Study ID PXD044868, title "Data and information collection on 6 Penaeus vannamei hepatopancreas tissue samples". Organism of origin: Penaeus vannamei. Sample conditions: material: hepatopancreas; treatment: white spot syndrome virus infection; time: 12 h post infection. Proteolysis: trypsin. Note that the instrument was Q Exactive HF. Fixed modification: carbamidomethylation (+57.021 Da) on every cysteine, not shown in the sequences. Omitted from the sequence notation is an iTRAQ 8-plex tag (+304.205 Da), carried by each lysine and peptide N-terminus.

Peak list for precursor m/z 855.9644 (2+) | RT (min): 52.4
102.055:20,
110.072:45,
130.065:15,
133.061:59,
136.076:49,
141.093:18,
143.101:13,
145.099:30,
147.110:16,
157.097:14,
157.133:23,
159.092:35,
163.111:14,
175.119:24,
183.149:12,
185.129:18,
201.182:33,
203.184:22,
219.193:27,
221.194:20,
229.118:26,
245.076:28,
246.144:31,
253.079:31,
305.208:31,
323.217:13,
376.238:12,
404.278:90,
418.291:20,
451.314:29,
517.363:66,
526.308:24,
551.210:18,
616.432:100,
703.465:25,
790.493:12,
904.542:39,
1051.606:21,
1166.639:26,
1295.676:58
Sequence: VLVSSNFDEVALN, high, 99%
Modifications: only the fixed ones | Elemental formula: C69[13C]7H123N18[15N]O25 | Calculated monoisotopic mass: 1709.9143 Da | Mass error: -0.0 ppm | Matched intensity: 53% | Cleavages seen: 11 of 12 | Cleavage: one end was not made by the enzyme | Stretches of unproven order: V10-A11
Assigned peaks: [(102.055, "Imm-E"), (133.061, "y1"), (157.133, "internal-AL-CO"), (185.129, "internal-AL"), (229.118, "y2-NH3"), (245.076, "internal-DE"), (246.144, "y2"), (404.278, "b1"), (517.363, "b2"), (616.432, "b3"), (703.465, "b4"), (790.493, "b5"), (904.542, "b6"), (1051.606, "b7"), (1166.639, "b8"), (1295.676, "b9")]